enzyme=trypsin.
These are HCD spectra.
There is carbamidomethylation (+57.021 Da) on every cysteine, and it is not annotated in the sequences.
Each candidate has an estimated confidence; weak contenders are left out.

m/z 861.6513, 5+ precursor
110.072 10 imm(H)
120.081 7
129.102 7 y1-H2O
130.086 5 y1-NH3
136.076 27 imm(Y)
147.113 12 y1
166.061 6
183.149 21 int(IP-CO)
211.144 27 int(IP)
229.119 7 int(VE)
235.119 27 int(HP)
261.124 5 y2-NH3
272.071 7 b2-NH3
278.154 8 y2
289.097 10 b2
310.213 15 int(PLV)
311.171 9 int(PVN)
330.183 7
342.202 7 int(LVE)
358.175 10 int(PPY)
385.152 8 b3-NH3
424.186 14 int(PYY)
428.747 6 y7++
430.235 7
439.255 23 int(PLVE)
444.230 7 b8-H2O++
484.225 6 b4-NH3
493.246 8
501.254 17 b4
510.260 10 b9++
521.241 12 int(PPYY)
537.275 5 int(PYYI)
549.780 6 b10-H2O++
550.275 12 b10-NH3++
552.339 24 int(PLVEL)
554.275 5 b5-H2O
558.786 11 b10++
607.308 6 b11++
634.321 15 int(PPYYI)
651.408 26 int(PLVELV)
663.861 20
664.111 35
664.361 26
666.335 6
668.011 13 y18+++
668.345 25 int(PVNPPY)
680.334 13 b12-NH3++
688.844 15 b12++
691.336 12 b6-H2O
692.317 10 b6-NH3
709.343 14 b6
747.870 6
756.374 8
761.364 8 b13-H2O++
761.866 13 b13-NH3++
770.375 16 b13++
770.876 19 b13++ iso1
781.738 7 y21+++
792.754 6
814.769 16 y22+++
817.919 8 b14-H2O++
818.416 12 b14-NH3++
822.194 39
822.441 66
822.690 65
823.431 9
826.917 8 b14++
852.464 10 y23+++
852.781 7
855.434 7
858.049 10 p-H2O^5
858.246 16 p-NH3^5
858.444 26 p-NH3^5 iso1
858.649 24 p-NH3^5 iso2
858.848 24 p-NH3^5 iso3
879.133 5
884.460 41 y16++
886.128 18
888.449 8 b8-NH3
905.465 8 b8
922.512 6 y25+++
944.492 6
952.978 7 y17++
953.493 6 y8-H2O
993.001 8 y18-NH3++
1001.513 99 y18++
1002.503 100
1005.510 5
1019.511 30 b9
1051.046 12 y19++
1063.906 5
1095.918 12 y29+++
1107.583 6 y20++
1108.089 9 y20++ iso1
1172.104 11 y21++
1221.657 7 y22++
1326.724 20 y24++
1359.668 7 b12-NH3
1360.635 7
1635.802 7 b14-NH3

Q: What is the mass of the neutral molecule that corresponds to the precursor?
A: 4303.220 Da, i.e. (m/z − 1.00728) × 5.

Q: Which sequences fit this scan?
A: {"QCIVAHPVNPPYYIPLVELVPHPETAPTTVDRTHALMK": "firm, 99%"}

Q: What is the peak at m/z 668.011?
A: The peak at m/z 668.011 belongs to y18+++, i.e. the last 18 residues (PHPETAPTTVDRTHALMK), charge 3+.

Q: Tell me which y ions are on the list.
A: y1, y2, y7, y16, y17, y18, y19, y20, y21, y22, y23, y24, y25 and y29.